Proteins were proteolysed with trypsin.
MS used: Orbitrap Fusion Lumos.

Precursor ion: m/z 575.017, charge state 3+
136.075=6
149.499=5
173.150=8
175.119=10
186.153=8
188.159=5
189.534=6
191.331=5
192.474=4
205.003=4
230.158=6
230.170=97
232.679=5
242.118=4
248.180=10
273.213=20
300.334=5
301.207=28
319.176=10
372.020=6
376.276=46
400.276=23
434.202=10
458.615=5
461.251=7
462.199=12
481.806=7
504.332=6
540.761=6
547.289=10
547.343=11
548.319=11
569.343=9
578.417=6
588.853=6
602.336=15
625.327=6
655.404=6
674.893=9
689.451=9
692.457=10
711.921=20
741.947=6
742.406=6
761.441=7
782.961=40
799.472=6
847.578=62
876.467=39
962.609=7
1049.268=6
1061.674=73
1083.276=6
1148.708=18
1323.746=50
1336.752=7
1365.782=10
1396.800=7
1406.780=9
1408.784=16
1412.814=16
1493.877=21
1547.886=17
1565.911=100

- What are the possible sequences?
  1. (tmt)-AVFDVDNK(tmt)K(tmt) - 0.99

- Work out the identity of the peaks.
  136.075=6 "none"
149.499=5 "none"
173.150=8 "none"
175.119=10 "none"
186.153=8 "none"
188.159=5 "none"
189.534=6 "none"
191.331=5 "none"
192.474=4 "none"
205.003=4 "none"
230.158=6 "none"
230.170=97 "cleaved tag"
232.679=5 "none"
242.118=4 "none"
248.180=10 "none"
273.213=20 "a1"
300.334=5 "none"
301.207=28 "b1"
319.176=10 "none"
372.020=6 "none"
376.276=46 "y1"
400.276=23 "b2"
434.202=10 "none"
458.615=5 "none"
461.251=7 "none"
462.199=12 "none"
481.806=7 "y4++"
504.332=6 "none"
540.761=6 "none"
547.289=10 "none"
547.343=11 "b3"
548.319=11 "none"
569.343=9 "precursor-NH3+++"
578.417=6 "none"
588.853=6 "y6++"
602.336=15 "none"
625.327=6 "none"
655.404=6 "none"
674.893=9 "none"
689.451=9 "none"
692.457=10 "none"
711.921=20 "y8++"
741.947=6 "none"
742.406=6 "none"
761.441=7 "b5"
782.961=40 "none"
799.472=6 "none"
847.578=62 "y3"
876.467=39 "b6"
962.609=7 "y4"
1049.268=6 "none"
1061.674=73 "y5"
1083.276=6 "none"
1148.708=18 "none"
1323.746=50 "none"
1336.752=7 "none"
1365.782=10 "none"
1396.800=7 "none"
1406.780=9 "none"
1408.784=16 "none"
1412.814=16 "none"
1493.877=21 "none"
1547.886=17 "none"
1565.911=100 "none"

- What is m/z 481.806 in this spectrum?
  The ion y4++ gives the peak at m/z 481.806; it corresponds to the last 4 residues (DNKK), charge 2+.

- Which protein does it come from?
  Succinyl-CoA:3-ketoacid-coenzyme A transferase (OXCT1, A0A8C0SBF4), residues 474 to 482.

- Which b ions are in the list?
  b1, b2, b3, b5 and b6.

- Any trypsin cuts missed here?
  Uncut after K8; total 1.